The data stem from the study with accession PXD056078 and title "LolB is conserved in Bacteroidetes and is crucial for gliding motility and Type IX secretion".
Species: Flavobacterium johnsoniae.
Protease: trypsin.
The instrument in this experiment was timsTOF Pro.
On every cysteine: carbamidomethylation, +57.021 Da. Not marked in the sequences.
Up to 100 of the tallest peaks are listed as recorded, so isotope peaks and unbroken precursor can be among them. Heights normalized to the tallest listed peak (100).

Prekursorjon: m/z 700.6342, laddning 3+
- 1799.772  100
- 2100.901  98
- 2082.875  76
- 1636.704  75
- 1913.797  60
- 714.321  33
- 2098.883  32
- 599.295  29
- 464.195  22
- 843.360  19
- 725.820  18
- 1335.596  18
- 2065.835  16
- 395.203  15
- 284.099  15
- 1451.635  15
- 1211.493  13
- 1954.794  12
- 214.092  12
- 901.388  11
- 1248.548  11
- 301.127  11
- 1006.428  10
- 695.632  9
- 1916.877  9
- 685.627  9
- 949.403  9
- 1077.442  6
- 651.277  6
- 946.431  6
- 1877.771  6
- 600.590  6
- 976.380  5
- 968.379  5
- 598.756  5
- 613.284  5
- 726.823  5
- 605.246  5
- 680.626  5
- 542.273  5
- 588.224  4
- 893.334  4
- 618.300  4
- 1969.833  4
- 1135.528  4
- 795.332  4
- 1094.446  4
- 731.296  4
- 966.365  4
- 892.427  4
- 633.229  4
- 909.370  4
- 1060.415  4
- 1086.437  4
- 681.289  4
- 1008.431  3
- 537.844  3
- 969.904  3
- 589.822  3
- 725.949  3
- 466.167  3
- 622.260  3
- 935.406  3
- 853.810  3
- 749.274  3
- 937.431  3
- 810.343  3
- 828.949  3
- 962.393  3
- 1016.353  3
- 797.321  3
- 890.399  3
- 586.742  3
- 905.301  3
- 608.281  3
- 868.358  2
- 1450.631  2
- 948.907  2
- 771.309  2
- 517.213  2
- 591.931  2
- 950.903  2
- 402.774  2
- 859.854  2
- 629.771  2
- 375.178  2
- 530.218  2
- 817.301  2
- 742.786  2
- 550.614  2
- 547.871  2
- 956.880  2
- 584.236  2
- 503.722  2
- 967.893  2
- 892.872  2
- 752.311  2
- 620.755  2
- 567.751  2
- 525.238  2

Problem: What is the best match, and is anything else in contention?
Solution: WNYWDSNKYEDGFGYR
Probability: 99%

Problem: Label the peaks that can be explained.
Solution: {"1799.772": "y14+", "1636.704": "y13+", "1913.797": "y15+", "714.321": "y6+", "599.295": "y5+", "464.195": "b3+", "843.360": "y7+", "725.820": "y12++", "1335.596": "y11+", "395.203": "y3+", "284.099": "b2-NH3+", "1248.548": "y10+", "301.127": "b2+", "1006.428": "y8+", "1077.442": "b8-NH3+", "600.590": "y14+++", "542.273": "y4+", "966.365": "b7+", "810.343": "y13-NH3++", "1450.631": "y12+", "948.907": "y15-NH3++", "771.309": "b12-NH3++", "742.786": "b11-NH3++", "503.722": "y8++", "620.755": "b9-NH3++", "525.238": "y4-NH3+"}